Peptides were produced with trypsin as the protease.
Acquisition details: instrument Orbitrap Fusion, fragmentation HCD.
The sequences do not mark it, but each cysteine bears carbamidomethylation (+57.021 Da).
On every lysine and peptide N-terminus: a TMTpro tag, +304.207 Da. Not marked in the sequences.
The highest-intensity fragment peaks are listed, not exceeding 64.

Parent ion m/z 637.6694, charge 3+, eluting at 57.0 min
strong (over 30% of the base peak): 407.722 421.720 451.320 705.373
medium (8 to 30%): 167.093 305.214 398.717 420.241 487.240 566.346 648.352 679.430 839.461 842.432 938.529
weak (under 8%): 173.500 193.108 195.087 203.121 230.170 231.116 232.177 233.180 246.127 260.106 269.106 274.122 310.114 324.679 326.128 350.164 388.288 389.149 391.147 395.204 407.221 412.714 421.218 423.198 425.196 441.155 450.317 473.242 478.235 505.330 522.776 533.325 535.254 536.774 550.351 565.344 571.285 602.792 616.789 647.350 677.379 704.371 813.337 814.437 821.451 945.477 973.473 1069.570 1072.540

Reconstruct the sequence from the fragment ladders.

From precursor m/z 637.6694 and charge 3+, the neutral mass comes to 1909.986 Da.

y-ion series, C-terminus onward, starting at 19.018 (water plus a proton):
y1 451.320: +432.302 = K(+304.21)
y2 566.346: +115.026 = D
y3 679.430: +113.084 = L/I
y4 839.461: +160.031 = C(+57.02)
y5 938.529: +99.068 = V
y6 1069.570: +131.041 = M
Final y -> MH+: 841.42 = a gap, left open

Starting from a proton (1.007), the b series reads from the N-terminus:
b1 420.241: +419.234 = D with the terminal +304.21
b2 533.325: +113.084 = L/I
b3 648.352: +115.027 = D
b4 705.373: +57.021 = G
b5 842.432: +137.059 = H
b6 973.473: +131.041 = M
b7 1072.540: +99.067 = V

The matched sequence, DIDGHMVCLDK, has a theoretical mass of 1909.989 Da. The ladders do not distinguish L from I.

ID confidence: very strong
Explained peaks: 167.09 = int GH-28, 195.09 = int GH, 203.12 = int MV-28, 231.12 = int MV, 246.13 = int CL-28, 260.11 = int VC, 269.11 = int HM, 274.12 = int CL, 305.21 = tag ion, 310.11 = int DGH, 326.13 = int GHM, 389.15 = int CLD, 391.15 = int MVC, 412.71 = b5-18^2, 420.24 = b1, 421.72 = b5^2, 423.20 = int IDGH, 425.20 = int GHMV, 441.16 = int DGHM, 451.32 = y1, 478.24 = b6-18^2, 487.24 = b6^2, 505.33 = a2, 533.33 = b2, 536.77 = b7^2, 566.35 = y2, 616.79 = b8^2, 648.35 = b3, 677.38 = a4, 679.43 = y3, 705.37 = b4, 814.44 = a5, 821.45 = y4-18, 839.46 = y4, 842.43 = b5, 938.53 = y5, 945.48 = a6, 973.47 = b6, 1069.57 = y6, 1072.54 = b7